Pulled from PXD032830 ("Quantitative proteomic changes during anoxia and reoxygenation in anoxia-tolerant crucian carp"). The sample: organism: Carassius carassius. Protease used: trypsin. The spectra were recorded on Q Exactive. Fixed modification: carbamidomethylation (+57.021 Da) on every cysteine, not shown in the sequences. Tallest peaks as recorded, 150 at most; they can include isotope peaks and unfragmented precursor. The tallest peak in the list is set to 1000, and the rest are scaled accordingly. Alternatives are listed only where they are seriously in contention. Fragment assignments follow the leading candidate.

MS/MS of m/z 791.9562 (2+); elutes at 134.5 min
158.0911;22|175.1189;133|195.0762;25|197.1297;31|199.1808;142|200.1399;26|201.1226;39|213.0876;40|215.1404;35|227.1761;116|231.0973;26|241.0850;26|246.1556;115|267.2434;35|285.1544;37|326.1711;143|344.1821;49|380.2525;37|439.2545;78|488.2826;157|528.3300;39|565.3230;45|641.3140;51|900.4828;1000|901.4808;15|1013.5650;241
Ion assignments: 175.12 [y1]; 246.16 [y2]; 488.28 [y4]; 900.48 [y8]; 1013.57 [y9]; 227.18 [b2]; 158.09 [y1-NH3]; 439.25 [b4-H2O]; 199.18 [a2]; 197.13 [int(TL-H2O)]; 201.12 [int(LS)]; 213.09 [int(ET-H2O)]; 215.14 [int(TL)]; 231.10 [int(ET)]; 326.17 [int(LET-H2O)]; 344.18 [int(LET)]; 901.48 [y8 iso1]
Candidates, best first:
1) LLETLLPLSDLEAR | 90%
Modifications: none; Precursor error: +0.0 ppm; Observed mass: 1581.898 Da; Stretches of unproven order: E3-L5, P7-D10, L11-E12